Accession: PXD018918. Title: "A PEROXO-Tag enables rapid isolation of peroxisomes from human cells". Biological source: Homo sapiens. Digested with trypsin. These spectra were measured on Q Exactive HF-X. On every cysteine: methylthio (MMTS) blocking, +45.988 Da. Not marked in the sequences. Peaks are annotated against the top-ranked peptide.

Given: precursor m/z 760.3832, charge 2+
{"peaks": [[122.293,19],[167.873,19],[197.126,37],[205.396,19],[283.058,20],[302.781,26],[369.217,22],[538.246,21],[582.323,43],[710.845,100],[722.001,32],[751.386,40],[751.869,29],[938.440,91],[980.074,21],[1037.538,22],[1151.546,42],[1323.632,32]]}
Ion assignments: b2 at 197.126, b4 at 369.217, y4 at 538.246, b6 at 582.323, y13++ at 710.845, p-NH3++ at 751.869, y8 at 938.440, y10 at 1151.546, y12 at 1323.632
Top hit: VPTANVSVVDLTCR (90%)
Molecular formula: C63H110N18O21S2; Calculated monoisotopic mass: 1518.7534 Da; Precursor error: -1.0 ppm; Cleavages seen: 5 of 13; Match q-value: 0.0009; From protein: Glyceraldehyde-3-phosphate dehydrogenase (GAPDH, P04406); Position in protein: 235-248; Neutral mass: 1518.752 Da